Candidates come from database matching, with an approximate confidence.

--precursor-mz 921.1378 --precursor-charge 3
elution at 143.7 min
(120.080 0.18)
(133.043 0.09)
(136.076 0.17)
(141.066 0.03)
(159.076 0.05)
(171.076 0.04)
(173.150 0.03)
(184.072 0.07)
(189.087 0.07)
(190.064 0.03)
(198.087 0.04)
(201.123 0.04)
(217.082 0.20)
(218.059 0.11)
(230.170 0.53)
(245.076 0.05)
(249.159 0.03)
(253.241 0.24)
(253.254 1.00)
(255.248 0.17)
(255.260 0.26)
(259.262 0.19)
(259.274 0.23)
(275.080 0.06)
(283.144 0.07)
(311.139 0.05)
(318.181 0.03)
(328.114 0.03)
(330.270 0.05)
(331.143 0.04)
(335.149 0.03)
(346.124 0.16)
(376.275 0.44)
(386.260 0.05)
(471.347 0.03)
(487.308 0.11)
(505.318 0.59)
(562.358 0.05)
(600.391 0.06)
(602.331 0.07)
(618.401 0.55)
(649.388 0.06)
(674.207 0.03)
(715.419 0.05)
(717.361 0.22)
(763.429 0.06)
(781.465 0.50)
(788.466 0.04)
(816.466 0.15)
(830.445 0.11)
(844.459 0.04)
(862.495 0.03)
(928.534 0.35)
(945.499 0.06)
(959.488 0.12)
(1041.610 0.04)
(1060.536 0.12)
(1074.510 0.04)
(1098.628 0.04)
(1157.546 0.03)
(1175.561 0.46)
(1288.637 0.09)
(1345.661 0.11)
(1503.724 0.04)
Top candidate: TDEIK[TMT6plex]EDDLGTGC[Carbamidomethyl]GLFYIEK[TMT6plex]
How sure: 99%
Molecular formula: C116[13C]8H195N25[15N]2O41S | Theoretical neutral mass: 2760.3934 Da | Precursor mass error: -0.6 ppm | Matched intensity: 67% | Bond coverage: 16 of 19 | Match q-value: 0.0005 | Source protein: T-complex protein 1 subunit gamma (MGAL_10B045518, A0A8B6E7D7) | Protein's organism: Mytilus galloprovincialis | Order not fixed by the main ion series: T1-D2, I4-K5, T11-G12
Matched peaks: 376.28 (y1 +K[TMT6plex]); 505.32 (y2 +E); 618.40 (y3 +I); 781.47 (y4 +Y); 928.53 (y5 +F); 1041.61 (y6 +L); 1098.63 (y7 +G); 217.08 (b2 +TD); 346.12 (b3 +E); 816.47 (b5 +IK[TMT6plex]); 945.50 (b6 +E); 1060.54 (b7 +D); 1175.56 (b8 +D); 1288.64 (b9 +L); 1345.66 (b10 +G); 1503.72 (b12 +TG); 487.31 (y2-H2O); 600.39 (y3-H2O); 328.11 (b3-H2O); 1157.55 (b8-H2O); 189.09 (a2); 788.47 (a5); 141.07 (internal-GT-H2O); 159.08 (internal-GT); 190.06 (internal-GC[Carbamidomethyl]-CO); 218.06 (internal-GC[Carbamidomethyl]); 245.08 (internal-DE); 275.08 (internal-GC[Carbamidomethyl]G); 283.14 (internal-FY-CO); 311.14 (internal-FY); 318.18 (internal-GLF); 331.14 (internal-C[Carbamidomethyl]GL); 471.35 (internal-IK[TMT6plex]); 602.33 (internal-K[TMT6plex]ED); 715.42 (internal-DEIK[TMT6plex]); 717.36 (internal-K[TMT6plex]EDD); 120.08 (imm. F); 133.04 (imm. C(cam)); 136.08 (imm. Y); 230.17 (whole tag)

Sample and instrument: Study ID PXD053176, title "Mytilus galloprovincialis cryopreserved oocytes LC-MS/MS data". Derived from Mytilus galloprovincialis. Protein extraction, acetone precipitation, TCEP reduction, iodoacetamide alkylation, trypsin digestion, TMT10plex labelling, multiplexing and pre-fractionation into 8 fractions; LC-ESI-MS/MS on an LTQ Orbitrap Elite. Conditions of this sample: material: oocytes; multiplexed conditions: seawater control, DMSO 1.5 M, ethylene glycol 1.5 M, each cryoprotectant with flash freezing or monitored slow freezing; fraction: 3. The protease used was trypsin. Instrument: LTQ Orbitrap Elite.